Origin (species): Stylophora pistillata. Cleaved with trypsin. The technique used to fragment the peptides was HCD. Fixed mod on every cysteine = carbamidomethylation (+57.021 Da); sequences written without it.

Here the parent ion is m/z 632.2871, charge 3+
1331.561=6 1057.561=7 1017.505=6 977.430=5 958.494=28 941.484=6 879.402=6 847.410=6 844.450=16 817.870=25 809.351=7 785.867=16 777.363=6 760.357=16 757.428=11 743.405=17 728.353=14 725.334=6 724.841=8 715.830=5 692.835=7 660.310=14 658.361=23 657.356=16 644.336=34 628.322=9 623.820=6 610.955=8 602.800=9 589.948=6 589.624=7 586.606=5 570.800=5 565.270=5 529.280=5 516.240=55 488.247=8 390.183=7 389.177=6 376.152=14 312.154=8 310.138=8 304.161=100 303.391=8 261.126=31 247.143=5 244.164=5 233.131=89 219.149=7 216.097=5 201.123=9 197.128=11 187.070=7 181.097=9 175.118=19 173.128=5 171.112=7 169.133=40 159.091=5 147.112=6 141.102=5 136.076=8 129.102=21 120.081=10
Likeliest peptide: M[+15.9949]LDAEDM[+15.9949]VNTVKPDER
Probability correct: 0.99
Modifications: oxidation on M1 and oxidation on M7
Calculated mass: 1893.8448 Da
Protein: Alpha-actinin-1 (ACTN1, A0A2B4S9F1)
Position in protein: 218-233
Taxon: Stylophora pistillata
Order taken from the database: M1-L2, P13-D14
Identified fragments:
1331.561=6 [n/a] 1057.561=7 [y9+] 1017.505=6 [n/a] 977.430=5 [n/a] 958.494=28 [y8+] 941.484=6 [n/a] 879.402=6 [n/a] 847.410=6 [n/a] 844.450=16 [y7+] 817.870=25 [y14++] 809.351=7 [y14-NH3++] 785.867=16 [y14-CH4SO++] 777.363=6 [n/a] 760.357=16 [y13++] 757.428=11 [n/a] 743.405=17 [y6+] 728.353=14 [y13-CH4SO++] 725.334=6 [n/a] 724.841=8 [y12++] 715.830=5 [y12-H2O++] 692.835=7 [y12-CH4SO++] 660.310=14 [y11++] 658.361=23 [n/a] 657.356=16 [n/a] 644.336=34 [y5+] 628.322=9 [n/a] 623.820=6 [n/a] 610.955=8 [precursor-CH4SO+++] 602.800=9 [y10++] 589.948=6 [n/a] 589.624=7 [n/a] 586.606=5 [n/a] 570.800=5 [y10-CH4SO++] 565.270=5 [n/a] 529.280=5 [y9++] 516.240=55 [y4+] 488.247=8 [n/a] 390.183=7 [n/a] 389.177=6 [n/a] 376.152=14 [b3+] 312.154=8 [b3-CH4SO+] 310.138=8 [n/a] 304.161=100 [y2+] 303.391=8 [n/a] 261.126=31 [b2+] 247.143=5 [n/a] 244.164=5 [n/a] 233.131=89 [a2+] 219.149=7 [n/a] 216.097=5 [int(NT)] 201.123=9 [int(TV)] 197.128=11 [b2-CH4SO+] 187.070=7 [int(DA)] 181.097=9 [n/a] 175.118=19 [y1+] 173.128=5 [int(TV-CO)] 171.112=7 [n/a] 169.133=40 [n/a] 159.091=5 [n/a] 147.112=6 [n/a] 141.102=5 [n/a] 136.076=8 [n/a] 129.102=21 [n/a] 120.081=10 [n/a]